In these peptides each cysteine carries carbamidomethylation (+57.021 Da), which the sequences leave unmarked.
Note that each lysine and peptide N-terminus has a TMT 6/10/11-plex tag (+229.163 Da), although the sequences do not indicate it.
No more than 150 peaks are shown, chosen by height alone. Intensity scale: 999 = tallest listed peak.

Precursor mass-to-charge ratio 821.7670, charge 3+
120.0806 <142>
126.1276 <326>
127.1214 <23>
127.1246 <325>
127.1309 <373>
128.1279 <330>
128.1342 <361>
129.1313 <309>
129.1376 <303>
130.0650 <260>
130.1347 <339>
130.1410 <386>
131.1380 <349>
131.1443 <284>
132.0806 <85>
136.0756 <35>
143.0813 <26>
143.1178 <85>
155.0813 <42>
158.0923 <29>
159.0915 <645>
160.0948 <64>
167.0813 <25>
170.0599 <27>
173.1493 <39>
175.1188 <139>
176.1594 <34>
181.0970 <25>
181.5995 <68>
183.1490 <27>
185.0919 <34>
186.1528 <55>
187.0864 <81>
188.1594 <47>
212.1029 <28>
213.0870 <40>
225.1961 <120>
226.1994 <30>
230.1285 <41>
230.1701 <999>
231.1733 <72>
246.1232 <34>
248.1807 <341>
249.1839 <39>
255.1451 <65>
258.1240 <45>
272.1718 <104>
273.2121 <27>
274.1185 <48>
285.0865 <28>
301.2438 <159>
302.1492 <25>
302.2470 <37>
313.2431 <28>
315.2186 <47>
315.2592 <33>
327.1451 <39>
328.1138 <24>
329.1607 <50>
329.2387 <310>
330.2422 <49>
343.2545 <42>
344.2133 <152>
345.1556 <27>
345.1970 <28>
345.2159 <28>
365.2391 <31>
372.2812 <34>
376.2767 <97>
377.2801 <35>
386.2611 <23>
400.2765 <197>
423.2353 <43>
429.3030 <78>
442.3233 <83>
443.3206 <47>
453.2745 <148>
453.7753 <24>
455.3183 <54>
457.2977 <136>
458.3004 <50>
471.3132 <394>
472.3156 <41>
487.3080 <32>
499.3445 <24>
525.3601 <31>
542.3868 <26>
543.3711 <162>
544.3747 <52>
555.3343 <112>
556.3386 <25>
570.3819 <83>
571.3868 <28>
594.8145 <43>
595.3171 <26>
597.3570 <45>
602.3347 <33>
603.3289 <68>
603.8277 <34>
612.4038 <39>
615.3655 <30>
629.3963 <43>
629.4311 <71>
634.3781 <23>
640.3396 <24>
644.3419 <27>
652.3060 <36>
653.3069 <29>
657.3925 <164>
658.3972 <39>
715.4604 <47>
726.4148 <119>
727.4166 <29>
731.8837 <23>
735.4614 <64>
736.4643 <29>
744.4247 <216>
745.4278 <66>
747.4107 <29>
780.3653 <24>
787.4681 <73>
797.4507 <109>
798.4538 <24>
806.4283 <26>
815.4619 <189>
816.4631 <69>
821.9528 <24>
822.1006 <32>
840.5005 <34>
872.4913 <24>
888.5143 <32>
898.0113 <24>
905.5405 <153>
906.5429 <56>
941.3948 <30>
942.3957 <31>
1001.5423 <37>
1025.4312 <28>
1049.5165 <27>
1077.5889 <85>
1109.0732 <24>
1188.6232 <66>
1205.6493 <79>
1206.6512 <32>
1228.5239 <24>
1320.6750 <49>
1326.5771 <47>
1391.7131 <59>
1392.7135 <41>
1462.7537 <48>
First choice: VAAWSAWAADQGDFEKPR (prob. 0.99)
Modified residues: only the fixed ones | Molecular formula: C107[13C]8H169N27[15N]2O31 | Calculated mass: 2462.2748 Da | Share of listed intensity explained: 72% | Cleavages seen: 15 of 17 | Taxon: Rattus norvegicus
Identified fragments: Imm-F (120.0806), reporter ion (126.1276), reporter ion (127.1214), reporter ion (127.1246), reporter ion (127.1309), reporter ion (128.1279), reporter ion (128.1342), reporter ion (129.1313), reporter ion (129.1376), reporter ion (130.1347), reporter ion (130.1410), reporter ion (131.1380), reporter ion (131.1443), internal-AA (143.0813), y1-NH3 (158.0923), Imm-W (159.0915), Imm-W isotope (160.0948), y1 (175.1188), internal-AW-CO (230.1285), tag ion (230.1701), tag ion isotope (231.1733), internal-WS-CO (246.1232), y2-NH3 (255.1451), internal-AW (258.1240), y2 (272.1718), internal-WS (274.1185), a1 (301.2438), a1 isotope (302.2470), y3++ (315.2186), internal-AWS-H2O (327.1451), internal-AAW (329.1607), b1 (329.2387), b1 isotope (330.2422), internal-AWS (345.1556), a2 (372.2812), b2 (400.2765), a3 (443.3206), y5++ (453.2745), y5++ isotope (453.7753), internal-KP (455.3183), b3 (471.3132), b3 isotope (472.3156), internal-EK (487.3080), y8-NH3++ (594.8145), y8-NH3++ isotope (595.3171), y8++ (603.3289), y8++ isotope (603.8277), y3-NH3 (612.4038), a4 (629.3963), y3 (629.4311), internal-FEK (634.3781), b4 (657.3925), b4 isotope (658.3972), b5-H2O (726.4148), b5-H2O isotope (727.4166), y11++ (731.8837), b5 (744.4247), b5 isotope (745.4278), a6 (787.4681), b6-H2O (797.4507), b6-H2O isotope (798.4538), b6 (815.4619), b6 isotope (816.4631), y5-NH3 (888.5143), y5 (905.5405), y5 isotope (906.5429), b7 (1001.5423), y7 (1077.5889), y8-NH3 (1188.6232), y8 (1205.6493), y8 isotope (1206.6512), y9 (1320.6750), y10 (1391.7131), y10 isotope (1392.7135), y11 (1462.7537)

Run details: The sample comes from Rattus norvegicus. Recorded for this sample: material: whole brain. Digestion enzyme: trypsin. The peptide ions were fragmented by HCD; the mass spectrometer was Orbitrap Fusion.